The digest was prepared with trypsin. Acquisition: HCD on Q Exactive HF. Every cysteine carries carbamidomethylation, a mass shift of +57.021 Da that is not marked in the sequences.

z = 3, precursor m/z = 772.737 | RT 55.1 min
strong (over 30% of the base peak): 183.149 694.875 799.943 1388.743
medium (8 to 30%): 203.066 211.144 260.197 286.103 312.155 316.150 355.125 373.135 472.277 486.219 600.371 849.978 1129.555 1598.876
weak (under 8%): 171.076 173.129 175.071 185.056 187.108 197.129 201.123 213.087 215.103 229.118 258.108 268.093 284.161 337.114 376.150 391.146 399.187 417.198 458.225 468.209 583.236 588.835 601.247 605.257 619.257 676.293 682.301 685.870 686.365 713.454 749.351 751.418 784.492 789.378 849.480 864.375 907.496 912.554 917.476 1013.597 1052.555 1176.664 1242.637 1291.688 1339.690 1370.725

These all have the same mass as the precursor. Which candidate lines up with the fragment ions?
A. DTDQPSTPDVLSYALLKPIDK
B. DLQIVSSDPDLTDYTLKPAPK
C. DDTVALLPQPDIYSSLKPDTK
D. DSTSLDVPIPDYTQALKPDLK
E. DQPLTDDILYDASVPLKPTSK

D, namely DSTSLDVPIPDYTQALKPDLK. Match counts for b and y ions: 3 for A, 1 for B, 0 for C, 19 for D and 0 for E.

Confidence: 0.99
Fragment assignments:
694.875,y12++
1388.743,y12
799.943,y14++
183.149,internal-PI-CO
472.277,y4
260.197,y2
286.103,b3-H2O
373.135,b4-H2O
211.144,internal-PI
316.150,internal-SLD
312.155,internal-DVP
849.978,y15++ 13C
203.066,b2
1598.876,y14
600.371,y5
486.219,b5-H2O
849.480,y15++
784.492,y7
619.257,b6
213.087,internal-PD
417.198,internal-TSLD
1013.597,y9
1176.664,y10
676.293,internal-PDYTQA
229.118,internal-LD
912.554,y8
751.418,y13++
713.454,y6
201.123,internal-SL
187.108,internal-DV-CO
197.129,internal-VP
588.835,y10++
391.146,b4
376.150,internal-PDY
686.365,y12-NH3++
175.071,a2
185.056,b2-H2O
685.870,y12-H2O++
601.247,b6-H2O
605.257,internal-PDYTQ
173.129,internal-SL-CO
215.103,internal-DV
1291.688,y11
1370.725,y12-H2O